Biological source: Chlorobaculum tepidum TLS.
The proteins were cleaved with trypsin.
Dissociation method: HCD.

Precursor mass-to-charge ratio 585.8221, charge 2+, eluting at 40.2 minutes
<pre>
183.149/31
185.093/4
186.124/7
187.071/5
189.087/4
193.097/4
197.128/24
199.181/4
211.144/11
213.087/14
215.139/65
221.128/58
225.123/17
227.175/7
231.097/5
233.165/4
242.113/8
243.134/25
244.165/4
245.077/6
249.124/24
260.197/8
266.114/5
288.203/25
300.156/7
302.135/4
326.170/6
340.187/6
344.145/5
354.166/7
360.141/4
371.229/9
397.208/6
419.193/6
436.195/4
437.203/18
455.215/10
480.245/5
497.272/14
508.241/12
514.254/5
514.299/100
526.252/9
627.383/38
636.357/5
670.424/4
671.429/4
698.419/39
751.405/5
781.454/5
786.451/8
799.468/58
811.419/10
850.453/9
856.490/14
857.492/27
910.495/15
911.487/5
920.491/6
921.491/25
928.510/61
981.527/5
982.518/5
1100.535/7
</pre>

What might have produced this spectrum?
ELETALPELR
Confidence in the match: 99%

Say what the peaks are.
{"internal LP-CO": 183.15, "internal LP": 211.14, "internal ET-H2O": 213.09, "a2": 215.14, "b2-H2O": 225.12, "internal ET": 231.10, "b2": 243.13, "y2": 288.20, "internal ETA": 302.14, "internal LPE": 340.19, "b3-H2O": 354.17, "b4-H2O": 455.22, "y4-NH3": 497.27, "y4": 514.30, "b5-H2O": 526.25, "y5": 627.38, "y6": 698.42, "y7-H2O": 781.45, "y7": 799.47, "y8-H2O": 910.50, "y8-NH3": 911.49, "y8": 928.51}

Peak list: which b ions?
b2.

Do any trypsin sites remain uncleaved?
There are none.

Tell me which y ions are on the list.
y2, y4, y5, y6, y7 and y8.